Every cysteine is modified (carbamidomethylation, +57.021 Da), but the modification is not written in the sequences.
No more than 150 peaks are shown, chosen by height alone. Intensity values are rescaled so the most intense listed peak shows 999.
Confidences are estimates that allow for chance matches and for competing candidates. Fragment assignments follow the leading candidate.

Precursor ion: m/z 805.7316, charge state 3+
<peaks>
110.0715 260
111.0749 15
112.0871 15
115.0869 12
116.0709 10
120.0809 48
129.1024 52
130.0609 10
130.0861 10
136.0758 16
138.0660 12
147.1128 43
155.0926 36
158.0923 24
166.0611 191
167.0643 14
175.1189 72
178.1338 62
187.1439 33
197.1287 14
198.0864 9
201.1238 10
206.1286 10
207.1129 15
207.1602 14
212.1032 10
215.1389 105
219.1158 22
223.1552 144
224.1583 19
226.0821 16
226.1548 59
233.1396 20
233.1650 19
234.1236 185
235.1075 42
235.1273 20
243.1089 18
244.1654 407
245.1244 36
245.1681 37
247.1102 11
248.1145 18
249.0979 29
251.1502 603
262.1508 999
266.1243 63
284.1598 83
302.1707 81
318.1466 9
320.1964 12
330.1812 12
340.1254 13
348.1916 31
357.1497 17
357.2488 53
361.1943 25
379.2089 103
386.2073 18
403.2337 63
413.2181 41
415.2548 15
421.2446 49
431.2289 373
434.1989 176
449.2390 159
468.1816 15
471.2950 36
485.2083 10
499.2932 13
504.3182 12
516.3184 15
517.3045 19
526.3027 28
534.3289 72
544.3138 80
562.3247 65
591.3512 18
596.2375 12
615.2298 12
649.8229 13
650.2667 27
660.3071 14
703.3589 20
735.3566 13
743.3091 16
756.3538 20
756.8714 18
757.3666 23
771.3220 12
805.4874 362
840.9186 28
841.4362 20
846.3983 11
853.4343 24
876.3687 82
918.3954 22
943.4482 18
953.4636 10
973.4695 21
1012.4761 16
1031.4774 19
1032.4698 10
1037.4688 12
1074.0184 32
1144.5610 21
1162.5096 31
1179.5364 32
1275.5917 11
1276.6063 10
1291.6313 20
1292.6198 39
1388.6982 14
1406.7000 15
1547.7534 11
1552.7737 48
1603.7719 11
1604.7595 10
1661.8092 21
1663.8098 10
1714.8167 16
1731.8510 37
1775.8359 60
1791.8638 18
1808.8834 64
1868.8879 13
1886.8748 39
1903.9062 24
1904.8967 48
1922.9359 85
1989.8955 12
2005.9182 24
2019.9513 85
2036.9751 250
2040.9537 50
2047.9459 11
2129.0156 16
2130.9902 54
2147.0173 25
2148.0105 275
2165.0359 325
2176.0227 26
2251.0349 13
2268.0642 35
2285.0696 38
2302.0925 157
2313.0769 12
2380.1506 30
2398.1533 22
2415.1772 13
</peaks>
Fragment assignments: 175.1189: y1+, 262.1508: y2+, 434.1989: y4+, 650.2667: y6+, 876.3687: y8+, 1179.5364: y10+, 1292.6198: y11+, 703.3589: y12++, 1552.7737: y13+, 840.9186: y14++, 1808.8834: y15+, 1922.9359: y16+, 2036.9751: y17+, 2165.0359: y18+, 2302.0925: y19+, 251.1502: b2+, 379.2089: b3+, 735.3566: b6+, 158.0923: y1-NH3+, 245.1244: y2-NH3+, 1162.5096: y10-NH3+, 1275.5917: y11-NH3+, 1663.8098: y14-NH3+, 1791.8638: y15-NH3+, 953.4636: y16-NH3++, 2019.9513: y17-NH3+, 2147.0173: y18-H2O+, 2148.0105: y18-NH3+, 1074.0184: y18-H2O++, 2285.0696: y19-NH3+, 233.1396: b2-H2O+, 361.1943: b3-H2O+, 223.1552: a2+, 2415.1772: prec+, 243.1089: int(QN), 266.1243: int(HQ), 357.1497: int(QNN), 485.2083: int(QNNQ), 110.0715: H immonium, 112.0871: R-NH3 immonium, 120.0809: F immonium, 111.0749: H immonium 13C, 224.1583: a2+ 13C
Best candidate: LHQNNQQFLIFRPETDGDSR
Assignment confidence: confident, 99%
Close rivals: none
Formula: C104H159N33O34 | Error: +0.1 ppm | Organism: Spodoptera frugiperda | Measured neutral mass: 2414.173 Da | Order not fixed by the main ion series: F11-R12, P13-E14, T15-D16, G17-D18

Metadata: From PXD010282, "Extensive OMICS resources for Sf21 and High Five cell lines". Organisms in this study: Spodoptera frugiperda and Trichoplusia ni. Sample details: strain: Sf21; material: cells; extract: tryptic peptides, high pH reversed-phase prefractionated; method: MaxQuant Andromeda peak list, HCD FTMS. The digestion used trypsin. Processing: isotope clusters collapsed and converted to charge 1; other peaks left as measured.